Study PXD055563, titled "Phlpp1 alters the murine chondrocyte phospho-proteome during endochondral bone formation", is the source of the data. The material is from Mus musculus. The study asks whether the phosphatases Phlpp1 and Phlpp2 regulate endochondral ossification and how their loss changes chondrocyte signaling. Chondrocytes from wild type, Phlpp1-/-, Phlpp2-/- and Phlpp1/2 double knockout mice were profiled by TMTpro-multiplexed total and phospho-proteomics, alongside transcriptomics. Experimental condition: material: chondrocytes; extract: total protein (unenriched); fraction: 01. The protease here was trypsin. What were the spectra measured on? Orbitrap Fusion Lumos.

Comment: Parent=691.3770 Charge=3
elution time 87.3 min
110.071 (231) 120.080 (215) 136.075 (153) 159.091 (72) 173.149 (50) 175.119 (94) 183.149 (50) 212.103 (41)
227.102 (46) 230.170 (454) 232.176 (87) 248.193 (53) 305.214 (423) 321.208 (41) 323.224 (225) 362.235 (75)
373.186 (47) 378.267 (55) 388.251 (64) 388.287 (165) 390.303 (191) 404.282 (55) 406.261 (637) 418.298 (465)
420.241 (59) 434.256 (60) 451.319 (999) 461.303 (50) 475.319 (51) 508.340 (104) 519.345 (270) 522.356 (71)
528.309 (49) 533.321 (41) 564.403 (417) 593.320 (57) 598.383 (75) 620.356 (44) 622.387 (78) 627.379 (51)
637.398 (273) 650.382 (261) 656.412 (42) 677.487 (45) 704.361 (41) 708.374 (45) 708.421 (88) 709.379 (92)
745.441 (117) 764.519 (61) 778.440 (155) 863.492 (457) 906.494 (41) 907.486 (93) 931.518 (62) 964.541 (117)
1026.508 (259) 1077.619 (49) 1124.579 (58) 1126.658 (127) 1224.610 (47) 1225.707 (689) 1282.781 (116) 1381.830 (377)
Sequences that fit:
  [TMTpro]-TPFQENDGDSLLK[TMTpro] (99%)
Modified residues: a TMTpro tag on the N-terminus and a TMTpro tag on K13
Formula: C79[13C]14H148N18[15N]4O30
Error: +0.4 ppm
Backbone bonds with an ion: 8 of 12
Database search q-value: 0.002
Protein's organism: Mus musculus
Observed mass: 2071.109 Da
Order not fixed by the main ion series: P2-F3, N6-D9
Matched peaks: 120.080 (immonium F); 305.214 (cleaved tag); 373.186 (PFQ internal); 378.267 (a1); 406.261 (b1); 451.319 (y1); 475.319 (a2); 564.403 (y2); 622.387 (a3); 650.382 (b3); 677.487 (y3); 764.519 (y4); 778.440 (b4); 907.486 (b5)